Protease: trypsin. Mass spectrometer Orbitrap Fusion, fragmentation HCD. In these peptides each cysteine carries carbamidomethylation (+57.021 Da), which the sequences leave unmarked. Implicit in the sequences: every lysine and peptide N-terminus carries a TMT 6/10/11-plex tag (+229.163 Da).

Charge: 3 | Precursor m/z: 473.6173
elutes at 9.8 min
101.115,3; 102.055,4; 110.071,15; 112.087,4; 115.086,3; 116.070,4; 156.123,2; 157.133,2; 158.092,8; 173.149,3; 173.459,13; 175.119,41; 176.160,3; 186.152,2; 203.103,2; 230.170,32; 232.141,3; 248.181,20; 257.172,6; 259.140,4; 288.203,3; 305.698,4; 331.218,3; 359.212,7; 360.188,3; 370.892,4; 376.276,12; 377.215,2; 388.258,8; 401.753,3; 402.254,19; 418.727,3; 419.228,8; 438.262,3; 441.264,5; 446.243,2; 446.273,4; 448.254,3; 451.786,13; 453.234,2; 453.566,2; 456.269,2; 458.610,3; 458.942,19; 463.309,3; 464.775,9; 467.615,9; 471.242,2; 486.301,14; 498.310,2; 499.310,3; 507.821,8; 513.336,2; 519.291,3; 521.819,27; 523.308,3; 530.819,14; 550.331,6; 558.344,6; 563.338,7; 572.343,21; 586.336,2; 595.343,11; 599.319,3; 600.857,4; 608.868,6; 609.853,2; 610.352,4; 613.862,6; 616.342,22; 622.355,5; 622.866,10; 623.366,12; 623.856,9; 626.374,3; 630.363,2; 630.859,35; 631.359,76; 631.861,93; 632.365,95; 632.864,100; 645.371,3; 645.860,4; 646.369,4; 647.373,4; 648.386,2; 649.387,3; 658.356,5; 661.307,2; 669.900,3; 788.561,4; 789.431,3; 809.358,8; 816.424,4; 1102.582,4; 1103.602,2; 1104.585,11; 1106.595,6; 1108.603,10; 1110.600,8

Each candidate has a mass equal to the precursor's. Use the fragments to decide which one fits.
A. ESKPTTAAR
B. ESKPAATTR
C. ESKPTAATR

B (ESKPAATTR).

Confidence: almost certain
Assigned peaks: 175.119 [y1], 230.170 [whole tag], 521.819 [b6^2+], 616.342 [y6], 572.343 [b7^2+], 402.254 [b3^2+], 530.819 [y8^2+], 486.301 [b5^2+], 623.366 [b8^2+ 13C], 622.866 [b8^2+], 467.615 [precursor-18^3+], 158.092 [y1-17], 359.212 [b1], 563.338 [b7-18^2+], 613.862 [b8-18^2+], 112.087 [imm(R-17)], 259.140 [y2-17], 102.055 [imm(E)], 519.291 [y5], 360.188 [y3-17], 331.218 [a1], 599.319 [y6-17], 448.254 [y4], 446.243 [b2], 377.215 [y3]